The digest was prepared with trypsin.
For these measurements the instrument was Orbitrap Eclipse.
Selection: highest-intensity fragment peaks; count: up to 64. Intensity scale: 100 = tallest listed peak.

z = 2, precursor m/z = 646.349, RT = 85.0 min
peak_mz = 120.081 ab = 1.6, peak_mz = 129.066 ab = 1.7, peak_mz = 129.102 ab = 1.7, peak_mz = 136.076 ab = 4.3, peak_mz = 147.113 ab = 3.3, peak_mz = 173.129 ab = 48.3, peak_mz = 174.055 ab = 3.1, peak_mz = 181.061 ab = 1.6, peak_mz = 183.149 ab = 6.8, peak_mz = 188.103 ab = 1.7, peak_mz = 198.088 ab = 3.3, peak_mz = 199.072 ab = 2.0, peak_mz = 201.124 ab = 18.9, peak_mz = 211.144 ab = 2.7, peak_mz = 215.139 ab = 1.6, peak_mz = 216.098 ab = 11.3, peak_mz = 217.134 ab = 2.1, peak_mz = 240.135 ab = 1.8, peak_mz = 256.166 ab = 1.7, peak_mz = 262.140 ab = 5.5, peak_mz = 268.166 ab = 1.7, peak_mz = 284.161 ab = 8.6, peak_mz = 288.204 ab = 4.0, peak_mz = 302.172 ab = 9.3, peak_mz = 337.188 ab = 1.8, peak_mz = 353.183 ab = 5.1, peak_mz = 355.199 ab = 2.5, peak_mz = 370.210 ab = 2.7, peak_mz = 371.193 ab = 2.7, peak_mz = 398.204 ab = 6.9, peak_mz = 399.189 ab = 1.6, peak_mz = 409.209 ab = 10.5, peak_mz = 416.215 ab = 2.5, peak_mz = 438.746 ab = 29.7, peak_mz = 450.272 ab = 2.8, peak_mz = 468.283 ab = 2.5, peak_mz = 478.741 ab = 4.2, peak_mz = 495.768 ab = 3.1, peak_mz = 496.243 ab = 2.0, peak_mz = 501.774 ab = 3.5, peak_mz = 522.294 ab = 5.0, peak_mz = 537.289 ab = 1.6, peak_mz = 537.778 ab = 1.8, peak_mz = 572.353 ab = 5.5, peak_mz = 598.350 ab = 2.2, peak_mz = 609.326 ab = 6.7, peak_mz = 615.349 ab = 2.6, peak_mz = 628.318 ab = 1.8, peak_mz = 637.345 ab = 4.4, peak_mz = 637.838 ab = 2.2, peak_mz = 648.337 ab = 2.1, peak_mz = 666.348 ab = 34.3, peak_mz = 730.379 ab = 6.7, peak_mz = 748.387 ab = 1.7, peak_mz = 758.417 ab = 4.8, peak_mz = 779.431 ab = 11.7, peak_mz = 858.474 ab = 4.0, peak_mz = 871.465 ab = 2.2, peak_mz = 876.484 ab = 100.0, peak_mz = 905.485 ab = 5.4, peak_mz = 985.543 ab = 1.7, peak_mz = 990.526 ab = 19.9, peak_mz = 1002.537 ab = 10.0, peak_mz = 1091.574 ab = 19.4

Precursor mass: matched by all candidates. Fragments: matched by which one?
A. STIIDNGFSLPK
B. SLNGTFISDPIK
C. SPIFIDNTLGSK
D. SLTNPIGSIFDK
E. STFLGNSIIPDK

Option D. Ion types: b and y; matched: 4 for A, 3 for B, 1 for C, 15 for D and 2 for E.

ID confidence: near certain
Assignments: 876.48 (y_8), 173.13 (a_2), 666.35 (y_6), 438.75 (y_8++), 990.53 (y_9), 1091.57 (y_10), 201.12 (b_2), 779.43 (y_7), 216.10 (internal TN), 409.21 (y_3), 302.17 (b_3), 284.16 (b_3-H2O), 398.20 (b_4-H2O), 183.15 (internal PI-CO), 609.33 (y_5), 262.14 (y_2), 522.29 (y_4), 637.35 (p-H2O++), 858.47 (y_8-H2O), 198.09 (internal TN-H2O), 147.11 (y_1), 495.77 (y_9++), 211.14 (internal PI), 615.35 (internal PIGSIF), 416.22 (b_4), 468.28 (internal PIGSI), 355.20 (internal PIGS), 637.84 (p-NH3++), 648.34 (y_6-H2O), 496.24 (b_5-NH3), 537.78 (y_10-NH3++), 268.17 (internal PIG), 188.10 (internal TN-CO), 129.10 (y_1-H2O), 215.14 (internal LT), 120.08 (immonium F), 399.19 (b_4-NH3), 537.29 (y_10-H2O++)